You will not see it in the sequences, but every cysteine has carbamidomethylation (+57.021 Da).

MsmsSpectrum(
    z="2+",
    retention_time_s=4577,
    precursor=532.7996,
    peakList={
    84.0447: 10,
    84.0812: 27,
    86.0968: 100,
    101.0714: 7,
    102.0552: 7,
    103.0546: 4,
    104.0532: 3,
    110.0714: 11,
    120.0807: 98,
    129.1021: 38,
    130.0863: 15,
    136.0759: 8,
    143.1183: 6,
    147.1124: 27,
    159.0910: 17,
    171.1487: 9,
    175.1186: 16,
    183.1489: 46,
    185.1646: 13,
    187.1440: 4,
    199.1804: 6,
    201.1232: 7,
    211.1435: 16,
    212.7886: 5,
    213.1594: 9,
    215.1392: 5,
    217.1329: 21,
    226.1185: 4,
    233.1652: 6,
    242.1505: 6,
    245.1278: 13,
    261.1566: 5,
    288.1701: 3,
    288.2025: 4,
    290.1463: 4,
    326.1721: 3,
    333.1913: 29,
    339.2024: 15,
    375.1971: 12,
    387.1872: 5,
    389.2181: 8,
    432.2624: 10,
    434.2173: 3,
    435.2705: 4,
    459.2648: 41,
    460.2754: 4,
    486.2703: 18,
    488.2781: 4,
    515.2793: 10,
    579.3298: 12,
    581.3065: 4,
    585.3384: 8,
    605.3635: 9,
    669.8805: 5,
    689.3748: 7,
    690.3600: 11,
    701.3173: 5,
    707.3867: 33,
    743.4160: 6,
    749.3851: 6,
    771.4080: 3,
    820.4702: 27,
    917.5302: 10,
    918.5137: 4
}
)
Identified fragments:
  84.0447 Q-NH3 immonium
  84.0812 K-NH3 immonium
  86.0968 L/I immonium
  101.0714 Q immonium
  120.0807 F immonium
  129.1021 y1-H2O
  130.0863 y1-NH3
  147.1124 y1
  159.0910 W immonium
  183.1489 PI-CO internal
  211.1435 PI internal
  217.1329 a2
  242.1505 IQ internal
  245.1278 b2
  333.1913 y2
  339.2024 PIQ internal
  389.2181 IQF internal
  432.2624 y3
  459.2648 y7^2+
  486.2703 b4
  579.3298 y4
  585.3384 PIQFV internal
  690.3600 y5-NH3
  707.3867 y5
  820.4702 y6
  917.5302 y7
Sequence: FPIQFVWK (prob. 99%)
PTMs: none
Calculated monoisotopic mass: 1063.5855 Da
Share of listed intensity explained: 74%
Bond coverage: 7 of 7
Taxon: Mus musculus
Observed mass: 1063.585 Da

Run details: The sample was prepared from Mus musculus. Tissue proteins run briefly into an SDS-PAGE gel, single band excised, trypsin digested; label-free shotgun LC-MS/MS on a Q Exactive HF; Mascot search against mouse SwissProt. Peptides were generated by digestion with trypsin. The instrument in this experiment was Q Exactive HF; ions were fragmented by HCD.